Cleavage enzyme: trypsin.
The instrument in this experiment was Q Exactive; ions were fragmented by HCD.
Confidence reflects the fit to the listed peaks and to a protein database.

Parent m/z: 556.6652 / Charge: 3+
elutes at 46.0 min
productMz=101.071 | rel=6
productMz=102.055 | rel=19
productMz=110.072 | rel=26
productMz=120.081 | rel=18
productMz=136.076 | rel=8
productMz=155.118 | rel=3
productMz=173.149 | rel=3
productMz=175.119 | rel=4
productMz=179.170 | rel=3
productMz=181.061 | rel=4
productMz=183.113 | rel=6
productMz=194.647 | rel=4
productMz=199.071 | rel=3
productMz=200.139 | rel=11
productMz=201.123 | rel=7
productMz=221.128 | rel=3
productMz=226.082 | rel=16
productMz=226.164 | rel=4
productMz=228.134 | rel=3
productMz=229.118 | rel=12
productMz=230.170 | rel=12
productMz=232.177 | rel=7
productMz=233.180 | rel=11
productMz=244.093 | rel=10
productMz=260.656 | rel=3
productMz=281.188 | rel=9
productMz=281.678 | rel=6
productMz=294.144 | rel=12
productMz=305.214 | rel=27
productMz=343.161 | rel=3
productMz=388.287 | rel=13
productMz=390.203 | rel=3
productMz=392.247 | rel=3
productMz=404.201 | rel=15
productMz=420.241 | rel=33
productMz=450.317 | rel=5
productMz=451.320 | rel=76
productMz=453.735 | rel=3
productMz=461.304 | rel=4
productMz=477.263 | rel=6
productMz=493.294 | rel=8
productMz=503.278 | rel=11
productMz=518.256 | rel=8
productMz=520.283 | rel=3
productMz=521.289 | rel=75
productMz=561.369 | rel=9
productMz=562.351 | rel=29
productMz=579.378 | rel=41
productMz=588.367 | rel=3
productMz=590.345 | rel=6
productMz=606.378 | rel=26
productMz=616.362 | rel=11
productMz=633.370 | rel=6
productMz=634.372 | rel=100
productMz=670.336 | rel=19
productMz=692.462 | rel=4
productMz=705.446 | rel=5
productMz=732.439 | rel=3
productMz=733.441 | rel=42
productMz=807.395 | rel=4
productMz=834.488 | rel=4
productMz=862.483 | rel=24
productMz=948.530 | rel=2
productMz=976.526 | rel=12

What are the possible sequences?
(tmtpro)-DTIVENIQK(tmtpro)
How sure: high, 99%

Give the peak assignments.
immonium Q (101.071) | immonium E (102.055) | internal NI-CO (200.139) | internal VE-CO (201.123) | internal EN-H2O (226.082) | y1++ (226.164) | internal NI (228.134) | internal VE (229.118) | internal EN (244.093) | y2-NH3++ (281.678) | whole tag (305.214) | internal VEN (343.161) | a1 (392.247) | b1 (420.241) | y1 (451.320) | a2 (493.294) | b2-H2O (503.278) | b2 (521.289) | y2-H2O (561.369) | y2-NH3 (562.351) | y2 (579.378) | a3 (606.378) | b3-H2O (616.362) | b3 (634.372) | y3 (692.462) | a4 (705.446) | b4 (733.441) | precursor++ (834.488) | b5 (862.483) | a6 (948.530) | b6 (976.526)

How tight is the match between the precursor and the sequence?
The calculated m/z is 556.6656, so the error is -0.8 ppm.